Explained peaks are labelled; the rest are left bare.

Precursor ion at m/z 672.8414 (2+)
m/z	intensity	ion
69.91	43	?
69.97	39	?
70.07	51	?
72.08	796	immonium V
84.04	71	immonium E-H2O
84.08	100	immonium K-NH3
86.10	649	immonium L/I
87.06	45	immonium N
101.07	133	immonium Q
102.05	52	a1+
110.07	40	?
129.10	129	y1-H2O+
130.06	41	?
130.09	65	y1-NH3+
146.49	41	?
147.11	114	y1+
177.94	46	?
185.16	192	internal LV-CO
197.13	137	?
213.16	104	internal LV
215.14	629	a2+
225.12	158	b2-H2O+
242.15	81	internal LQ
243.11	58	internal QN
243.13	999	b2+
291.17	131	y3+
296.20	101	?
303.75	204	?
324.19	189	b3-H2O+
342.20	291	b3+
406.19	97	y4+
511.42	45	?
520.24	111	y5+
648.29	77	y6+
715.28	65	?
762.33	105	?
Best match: ELVLQNQNDGSK, almost certain
Formula: C55H93N17O22; Calculated monoisotopic mass: 1343.6681 Da; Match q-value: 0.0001; Residues the ladder does not order: E1-L2, L4-N6, G10-S11

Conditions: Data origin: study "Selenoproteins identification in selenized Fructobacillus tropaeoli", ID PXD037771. Sample origin: Fructobacillus tropaeoli. For digestion, trypsin was used. The instrument was Q Exactive HF, and the fragmentation method was HCD.